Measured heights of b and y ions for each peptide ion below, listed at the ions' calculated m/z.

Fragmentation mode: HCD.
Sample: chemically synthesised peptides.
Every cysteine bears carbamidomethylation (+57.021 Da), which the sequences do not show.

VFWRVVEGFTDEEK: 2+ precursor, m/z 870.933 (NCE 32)
147.113 | 68 y1 / 247.144 | 7 b2 / 276.155 | 66 y2
405.198 | 31 y3 / 520.225 | 24 y4 / 589.325 | 21 b4
621.273 | 27 y5 / 688.393 | 7 b5 / 747.865 | 20 y12(2+)
787.461 | 49 b6 / 821.399 | 22 y13(2+) / 825.362 | 43 y7
916.504 | 75 b7 / 954.405 | 26 y8 / 973.525 | 33 b8
1120.594 | 42 b9 / 1152.542 | 15 y10 / 1221.641 | 9 b10
1308.643 | 5 y11 / 1336.668 | 100 b11 / 1465.711 | 44 b12
1594.754 | 21 b13

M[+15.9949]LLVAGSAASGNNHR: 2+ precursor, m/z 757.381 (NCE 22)
175.119 | 6 y1 / 261.127 | 31 b2 / 374.211 | 61 b3
473.279 | 39 b4 / 544.316 | 19 b5 / 570.779 | 15 y12(2+)
597.285 | 9 y5 / 601.338 | 7 b6 / 627.321 | 28 y13(2+)
684.317 | 22 y6 / 755.354 | 18 y7 / 759.407 | 9 b8
826.391 | 17 y8 / 830.444 | 7 b9 / 913.423 | 14 y9
970.445 | 66 y10 / 1041.482 | 100 y11 / 1140.550 | 52 y12
1253.635 | 12 y13

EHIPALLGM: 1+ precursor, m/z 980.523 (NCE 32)
207.080 | 5 y2 / 267.109 | 84 b2 / 380.193 | 100 b3
433.248 | 8 y4 / 548.283 | 18 b5 / 601.338 | 87 y6
661.367 | 25 b6 / 714.422 | 9 y7 / 774.451 | 9 b7
831.472 | 9 b8

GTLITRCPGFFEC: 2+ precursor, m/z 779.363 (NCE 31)
159.076 | 4 b2 / 179.048 | 100 y1 / 272.160 | 14 b3
308.091 | 29 y2 / 385.245 | 5 b4 / 455.159 | 24 y3
478.753 | 2 b9(2+) / 486.292 | 3 b5 / 552.287 | 10 b10(2+)
602.228 | 2 y4 / 625.821 | 7 b11(2+) / 642.393 | 30 b6
690.342 | 4 b12(2+) / 756.302 | 27 y6 / 802.424 | 37 b7
899.477 | 1 b8 / 916.333 | 10 y7 / 956.498 | 17 b9
1072.434 | 17 y8 / 1103.567 | 68 b10 / 1173.482 | 58 y9
1250.635 | 40 b11 / 1286.566 | 20 y10 / 1379.678 | 28 b12
1399.650 | 3 y11

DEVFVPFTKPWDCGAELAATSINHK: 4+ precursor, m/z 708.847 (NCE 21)
147.113 | 1 y1 / 245.077 | 28 b2 / 344.145 | 21 b3
491.214 | 17 b4 / 590.282 | 14 b5 / 590.614 | 1 y16(3+)
598.331 | 1 y5 / 633.312 | 1 y17(3+) / 686.338 | 1 y13(2+)
687.335 | 2 b6 / 699.378 | 2 y6 / 716.018 | 1 y19(3+)
748.369 | 100 y20(3+) / 770.416 | 3 y7 / 781.391 | 23 y21(3+)
830.414 | 35 y22(3+) / 841.453 | 3 y8 / 863.437 | 17 y23(3+)
885.417 | 3 y16(2+) / 954.537 | 1 y9 / 1122.049 | 3 y20(2+)

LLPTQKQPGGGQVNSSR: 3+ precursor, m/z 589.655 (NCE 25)
175.119 | 1 y1 / 227.175 | 21 b2 / 262.151 | 1 y2
281.651 | 1 y5(2+) / 324.228 | 1 b3 / 345.680 | 1 y6(2+)
349.183 | 1 y3 / 374.191 | 1 y7(2+) / 402.702 | 1 y8(2+)
405.248 | 1 b7(2+) / 425.276 | 1 b4 / 463.226 | 6 y4
479.739 | 18 y10(2+) / 482.285 | 1 b9(2+) / 539.306 | 1 b11(2+)
543.768 | 1 y11(2+) / 553.334 | 1 b5 / 562.294 | 6 y5
603.336 | 1 b12(2+) / 607.815 | 5 y12(2+) / 652.870 | 1 b13(2+)
671.845 | 9 y13(2+) / 681.429 | 1 b6 / 690.353 | 1 y6
722.369 | 11 y14(2+) / 747.374 | 1 y7 / 770.895 | 100 y15(2+)
804.396 | 2 y8 / 809.488 | 2 b7 / 827.437 | 1 y16(2+)
861.417 | 2 y9 / 958.470 | 10 y10 / 963.562 | 1 b9
1020.584 | 1 b10 / 1086.529 | 2 y11 / 1205.664 | 1 b12
1214.624 | 1 y12

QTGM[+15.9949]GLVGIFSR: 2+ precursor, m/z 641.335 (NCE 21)
175.119 | 6 y1 / 230.114 | 14 b2 / 262.151 | 14 y2
409.219 | 60 y3 / 434.170 | 6 b4 / 522.303 | 6 y4
526.781 | 6 y10(2+) / 577.305 | 6 y11(2+) / 579.325 | 100 y5
604.276 | 6 b6 / 678.393 | 55 y6 / 703.344 | 9 b7
791.477 | 6 y7 / 848.499 | 26 y8 / 873.450 | 9 b9
995.534 | 2 y9 / 1052.556 | 24 y10 / 1153.603 | 2 y11

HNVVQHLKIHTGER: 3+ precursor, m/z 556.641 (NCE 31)
175.119 | 19 y1 / 252.109 | 44 b2 / 300.148 | 9 y5(2+)
351.178 | 14 b3 / 356.690 | 5 y6(2+) / 358.185 | 53 b6(2+)
361.183 | 7 y3 / 414.727 | 23 b7(2+) / 420.738 | 15 y7(2+)
450.246 | 8 b4 / 462.231 | 18 y4 / 477.280 | 17 y8(2+)
478.775 | 25 b8(2+) / 535.317 | 17 b9(2+) / 545.809 | 17 y9(2+)
578.305 | 32 b5 / 599.290 | 54 y5 / 603.846 | 8 b10(2+)
609.839 | 8 y10(2+) / 654.370 | 2 b11(2+) / 659.373 | 30 y11(2+)
708.907 | 57 y12(2+) / 712.374 | 54 y6 / 715.363 | 20 b6
747.402 | 9 b13(2+) / 765.929 | 100 y13(2+) / 828.448 | 11 b7
840.469 | 53 y7 / 953.553 | 16 y8 / 1090.612 | 7 y9
1218.670 | 3 y10

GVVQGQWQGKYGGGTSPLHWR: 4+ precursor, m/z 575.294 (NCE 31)
157.097 | 47 b2 / 175.119 | 12 y1 / 249.632 | 10 y3(2+)
256.166 | 28 b3 / 354.701 | 39 y5(2+) / 361.198 | 21 y2
384.224 | 5 b4 / 398.217 | 20 y6(2+) / 441.246 | 2 b5
448.741 | 5 y7(2+) / 472.577 | 12 y13(3+) / 477.251 | 7 y8(2+)
498.257 | 24 y3 / 505.762 | 10 y9(2+) / 515.264 | 5 y14(3+)
534.273 | 20 y10(2+) / 534.783 | 10 b10(2+) / 569.304 | 6 b6
577.290 | 24 y15(3+) / 611.341 | 9 y4 / 615.804 | 23 y11(2+)
616.315 | 16 b11(2+) / 619.976 | 5 y16(3+) / 638.983 | 58 y17(3+)
679.852 | 7 y12(2+) / 681.670 | 20 y18(3+) / 708.394 | 100 y5
714.692 | 14 y19(3+) / 755.383 | 4 b7 / 772.392 | 24 y14(2+)
795.426 | 21 y6 / 865.432 | 40 y15(2+) / 896.474 | 5 y7
929.461 | 5 y16(2+) / 953.495 | 4 y8 / 957.972 | 27 y17(2+)
1010.517 | 6 y9 / 1067.538 | 12 y10 / 1068.558 | 7 b10
1230.601 | 8 y11 / 1231.622 | 4 b11 / 1415.718 | 2 y13

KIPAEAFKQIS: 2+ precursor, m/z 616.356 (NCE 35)
106.050 | 20 y1 / 219.134 | 33 y2 / 242.186 | 77 b2
347.193 | 18 y3 / 347.200 | 18 y6(2+) / 379.216 | 3 b7(2+)
475.287 | 56 y4 / 495.766 | 100 y9(2+) / 507.293 | 9 b9(2+)
539.319 | 3 b5 / 552.308 | 4 y10(2+) / 563.835 | 5 b10(2+)
610.356 | 6 b6 / 622.356 | 24 y5 / 693.393 | 20 y6
757.424 | 20 b7 / 822.436 | 25 y7 / 893.473 | 22 y8
990.525 | 85 y9 / 1013.578 | 5 b9 / 1103.609 | 3 y10

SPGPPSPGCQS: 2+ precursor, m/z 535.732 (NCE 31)
106.050 | 18 y1 / 185.092 | 11 b2 / 234.108 | 18 y2
242.114 | 8 b3 / 339.166 | 37 b4 / 394.139 | 8 y3
436.219 | 21 b5 / 523.251 | 100 b6 / 548.213 | 54 y5
620.304 | 4 b7 / 635.245 | 5 y6 / 677.325 | 66 b8
732.298 | 1 y7 / 829.351 | 2 y8 / 837.356 | 53 b9
965.415 | 9 b10

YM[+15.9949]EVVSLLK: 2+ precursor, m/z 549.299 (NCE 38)
147.113 | 100 y1 / 260.197 | 53 y2 / 311.106 | 30 b2
373.281 | 17 y3 / 440.149 | 26 b3 / 460.313 | 38 y4
539.217 | 15 b4 / 559.381 | 21 y5 / 658.450 | 21 y6
787.492 | 29 y7